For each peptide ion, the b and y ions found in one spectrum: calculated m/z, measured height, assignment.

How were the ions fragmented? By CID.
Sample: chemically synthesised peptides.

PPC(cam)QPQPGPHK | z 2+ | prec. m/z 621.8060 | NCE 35
195.113 3 b(2)
268.153 1 y(5)^2+
284.172 2 y(2)
355.143 11 b(3)
381.224 12 y(3)
438.246 8 y(4)
444.738 3 y(8)^2+
483.202 22 b(4)
524.753 12 y(9)^2+
535.299 87 y(5)
548.753 76 b(10)^2+
573.280 100 y(10)^2+
580.255 6 b(5)
663.357 2 y(6)
708.313 63 b(6)
760.410 54 y(7)
805.366 5 b(7)
862.388 17 b(8)
888.469 6 y(8)
959.440 5 b(9)
1048.499 8 y(9)
1096.499 13 b(10)
1145.552 5 y(10)

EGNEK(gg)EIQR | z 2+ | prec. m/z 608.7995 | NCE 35
175.119 18 y(1)
187.071 3 b(2)
301.114 3 b(3)
303.178 100 y(2)
336.651 2 b(5)^2+
394.225 3 y(5)^2+
401.172 6 b(6)^2+
416.262 80 y(3)
430.157 16 b(4)
457.714 39 b(7)^2+
458.746 21 y(6)^2+
515.767 15 y(7)^2+
544.278 21 y(8)^2+
545.304 38 y(4)
672.295 4 b(5)
787.442 12 y(5)
801.337 17 b(6)
914.421 91 b(7)
916.485 36 y(6)
1030.528 3 y(7)
1042.480 56 b(8)
1087.549 4 y(8)

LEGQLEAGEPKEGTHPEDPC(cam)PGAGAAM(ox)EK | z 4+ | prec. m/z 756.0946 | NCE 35
243.134 2 b(2)
424.203 13 y(9)^2+
494.228 1 y(4)
552.744 2 y(11)^2+
565.265 1 y(5)
622.286 8 y(6)
639.966 4 b(18)^3+
693.324 3 y(7)
698.979 2 y(20)^3+
720.354 2 b(14)^2+
723.305 3 y(14)^2+
725.660 6 b(20)^3+
777.018 3 b(22)^3+
784.679 3 y(23)^3+
788.884 1 b(15)^2+
791.835 2 y(15)^2+
800.697 6 b(23)^3+
819.704 2 b(24)^3+
827.693 5 y(24)^3+
847.398 12 y(9)
865.388 6 y(25)^3+
908.074 3 y(26)^3+
927.442 100 b(9)
959.445 5 b(18)^2+
970.096 7 y(28)^3+
1087.987 21 b(20)^2+
1104.481 3 y(11)
1165.024 1 b(22)^2+